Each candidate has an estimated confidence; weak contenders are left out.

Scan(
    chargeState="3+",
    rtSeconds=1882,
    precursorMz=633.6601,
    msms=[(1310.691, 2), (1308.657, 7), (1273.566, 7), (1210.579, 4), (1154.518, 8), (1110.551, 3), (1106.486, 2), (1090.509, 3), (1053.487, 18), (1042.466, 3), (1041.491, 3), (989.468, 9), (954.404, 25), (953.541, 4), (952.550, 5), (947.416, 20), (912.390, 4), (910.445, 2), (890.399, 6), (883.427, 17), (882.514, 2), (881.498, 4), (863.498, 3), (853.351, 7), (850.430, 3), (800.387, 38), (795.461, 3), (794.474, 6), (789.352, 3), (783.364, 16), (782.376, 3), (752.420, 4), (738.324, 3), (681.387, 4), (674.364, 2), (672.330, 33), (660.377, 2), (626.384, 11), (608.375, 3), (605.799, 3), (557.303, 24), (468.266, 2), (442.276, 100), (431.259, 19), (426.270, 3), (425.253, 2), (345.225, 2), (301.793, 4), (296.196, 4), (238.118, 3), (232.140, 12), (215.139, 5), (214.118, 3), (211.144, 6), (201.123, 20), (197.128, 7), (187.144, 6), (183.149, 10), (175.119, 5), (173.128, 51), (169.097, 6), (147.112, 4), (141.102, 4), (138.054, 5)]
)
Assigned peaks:
141.102 int(PA-CO)
169.097 int(PA)
173.128 a2
175.119 y1
183.149 int(PI-CO)
201.123 b2
211.144 int(PI)
232.140 y2
345.225 y3
425.253 y4-NH3
426.270 int(SKPI)
442.276 y4
468.266 b10-NH3 2+
557.303 y5
608.375 b6-H2O
626.384 b6
672.330 y6
782.376 y7-H2O
783.364 y7-NH3
794.474 b8
800.387 y7
863.498 b9-H2O
881.498 b9
883.427 y8-CH4SO
947.416 y8
952.550 b10
1041.491 y10-CH4SO
Interpretation: TVSKPIPASAM[Oxidation]QDDPLGR
Chance of being right: 0.99
Next best: none
Theoretical neutral mass: 1897.9568 Da | Precursor mass error: +0.9 ppm | Bond coverage: 12 of 17 | Source protein: Importin N-terminal domain-containing protein (SMACR_05388, A0A8S8ZIZ8) | Position in protein: 235-252 | Organism: Sordaria macrospora

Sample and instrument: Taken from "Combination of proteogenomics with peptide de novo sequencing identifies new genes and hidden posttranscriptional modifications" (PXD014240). Sample source (organism): Sordaria macrospora. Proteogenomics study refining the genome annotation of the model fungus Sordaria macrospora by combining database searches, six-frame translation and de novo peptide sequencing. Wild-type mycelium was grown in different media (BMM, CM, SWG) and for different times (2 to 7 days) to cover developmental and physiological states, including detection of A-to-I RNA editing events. Sample details: strain: R19027 (wild type); genotype: wild type; genome: PRJNA391581; material: mycelium; time: 7 days; medium: BMM liquid medium; method: trypsin digestion, pH 8. The peptides result from digestion with trypsin.